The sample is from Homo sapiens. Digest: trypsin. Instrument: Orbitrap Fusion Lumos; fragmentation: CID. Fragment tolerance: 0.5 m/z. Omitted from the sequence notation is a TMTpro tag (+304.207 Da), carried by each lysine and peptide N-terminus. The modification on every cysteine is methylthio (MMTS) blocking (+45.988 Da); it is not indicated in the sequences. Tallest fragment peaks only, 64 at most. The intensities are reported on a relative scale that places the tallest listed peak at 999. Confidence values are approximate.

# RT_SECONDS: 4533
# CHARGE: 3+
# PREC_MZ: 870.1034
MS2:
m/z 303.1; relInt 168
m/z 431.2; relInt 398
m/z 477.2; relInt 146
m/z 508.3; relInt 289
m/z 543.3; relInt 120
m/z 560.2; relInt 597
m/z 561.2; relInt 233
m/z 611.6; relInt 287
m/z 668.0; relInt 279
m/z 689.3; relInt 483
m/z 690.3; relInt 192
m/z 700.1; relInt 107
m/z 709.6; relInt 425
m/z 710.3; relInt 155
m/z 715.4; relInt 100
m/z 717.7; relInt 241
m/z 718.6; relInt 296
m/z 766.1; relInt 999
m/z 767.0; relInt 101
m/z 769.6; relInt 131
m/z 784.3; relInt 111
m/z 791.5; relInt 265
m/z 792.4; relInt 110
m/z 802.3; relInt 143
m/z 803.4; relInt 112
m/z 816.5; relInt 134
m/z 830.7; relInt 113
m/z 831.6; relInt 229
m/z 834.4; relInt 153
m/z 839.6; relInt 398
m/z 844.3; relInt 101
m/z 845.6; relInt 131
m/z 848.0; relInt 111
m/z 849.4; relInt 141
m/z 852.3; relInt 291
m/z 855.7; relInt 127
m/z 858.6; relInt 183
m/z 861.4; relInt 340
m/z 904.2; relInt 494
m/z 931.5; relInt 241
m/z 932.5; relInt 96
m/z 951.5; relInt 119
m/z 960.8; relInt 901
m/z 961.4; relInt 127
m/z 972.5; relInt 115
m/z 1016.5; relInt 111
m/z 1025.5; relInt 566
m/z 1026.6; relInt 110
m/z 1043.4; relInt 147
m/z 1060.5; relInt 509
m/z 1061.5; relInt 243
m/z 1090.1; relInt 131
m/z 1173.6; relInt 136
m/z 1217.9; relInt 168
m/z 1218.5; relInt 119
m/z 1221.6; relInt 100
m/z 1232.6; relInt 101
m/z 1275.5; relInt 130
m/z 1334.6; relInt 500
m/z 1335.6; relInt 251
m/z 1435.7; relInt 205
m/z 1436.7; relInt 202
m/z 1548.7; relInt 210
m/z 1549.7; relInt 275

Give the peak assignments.
303.1 y2 +QR, 431.2 y3 +Q, 560.2 y4 +E, 689.3 y5 +E, 802.3 y6 +L, 931.5 y7 +E, 1060.5 y8 +E, 1173.6 y9 +L, 852.3 y14^2, 477.2 b2 +TA, 791.5 b6, 1221.6 b10, 611.6 b10^2, 1334.6 b11 +L, 668.0 b11^2, 1435.7 b12 +T, 718.6 b12^2, 1548.7 b13 +L, 839.6 b14^2 +E, 904.2 b15^2 +E, 960.8 b16^2 +L, 1025.5 b17^2 +E, 1217.9 b20^2 +EQQ, 543.3 y4-NH3, 709.6 b12-H2O^2, 766.1 b13-H2O^2, 830.7 b14-H2O^2, 951.5 b16-H2O^2, 561.2 y4+i, 690.3 y5+i, 792.4 b6+i, 932.5 y7+i, 1061.5 y8+i, 1335.6 b11+i, 1436.7 b12+i

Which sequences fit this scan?
TASGAVDEDALTLEELEEQQR
Probability: 0.99